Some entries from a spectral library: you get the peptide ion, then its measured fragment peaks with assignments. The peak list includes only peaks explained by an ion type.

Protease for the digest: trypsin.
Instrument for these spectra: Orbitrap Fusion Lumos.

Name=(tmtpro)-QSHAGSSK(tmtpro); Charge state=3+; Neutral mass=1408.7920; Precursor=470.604
m/z (Th),relative abundance,annotation
110.071,82,imm(H)
305.214,11,tag ion
320.180,15,b3-H2O 2+
329.186,60,b3 2+
364.704,13,b4 2+
405.277,14,a1
433.273,62,b1
451.321,22,y1
492.309,14,a2
502.294,29,b2-H2O
520.305,100,b2
538.353,31,y2
625.386,11,y3
657.364,9,b3
682.405,69,y4
753.442,34,y5
Probability: 99%

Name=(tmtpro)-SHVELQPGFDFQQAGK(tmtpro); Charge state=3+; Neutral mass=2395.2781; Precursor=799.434
m/z (Th),relative abundance,annotation
265.156,13,b2 2+
276.134,11,internal FQ
302.150,9,internal PGF
305.214,16,tag ion
314.688,26,b3 2+
379.211,100,b4 2+
392.246,14,b1
417.176,57,internal PGFD
435.753,43,b5 2+
451.320,43,y1
499.782,47,b6 2+
508.341,96,y2
529.305,46,b2
564.244,12,internal PGFDF
579.377,77,y3
628.375,33,b3
690.411,20,y4-NH3
692.302,16,internal PGFDFQ
699.866,19,y10 2+
707.435,42,y4
707.870,8,b10 2+
757.416,52,b4
835.493,14,y5
870.499,48,b5
970.561,11,a6
982.561,16,y6
998.557,92,b6
1097.595,9,y7
1398.733,12,y10
Probability: 99%

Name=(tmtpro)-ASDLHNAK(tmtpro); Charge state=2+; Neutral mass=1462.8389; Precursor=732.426
m/z (Th),relative abundance,annotation
305.214,17,tag ion
348.256,9,a1
376.252,28,b1
387.234,5,y4 2+
451.320,35,y1
463.284,9,b2
471.752,5,b6 2+
522.357,44,y2
544.801,4,y7 2+
578.310,100,b3
619.373,4,y3-NH3
636.400,70,y3
663.401,6,a4
691.394,53,b4
723.421,27,precursor-H2O 2+
756.432,6,y4-NH3
773.458,47,y4
800.459,25,a5
828.453,54,b5
886.542,42,y5
914.503,10,a6
942.495,53,b6
985.532,5,a7
1001.566,4,y6
1013.532,29,b7
1088.605,22,y7
Probability: 99%

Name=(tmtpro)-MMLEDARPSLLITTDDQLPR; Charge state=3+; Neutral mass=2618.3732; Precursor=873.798
m/z (Th),relative abundance,annotation
255.144,12,y2-NH3
272.170,9,y2
305.214,5,tag ion
436.253,11,b1
513.313,43,y4
567.293,7,b2
576.295,10,b7 2+
628.339,26,y5
680.379,5,b3
743.372,4,y6
781.424,7,b11 2+
839.965,5,y15-NH3 2+
848.470,87,y15 2+
848.971,100,y15 2+ isotope
924.445,33,b5
945.460,8,y8
1054.040,15,b16 2+
1058.538,11,y9
1118.064,4,b17 2+
1134.546,4,b7-NH3
1171.620,6,y10
1172.625,8,y10 isotope
1468.804,18,y13
Probability: 99%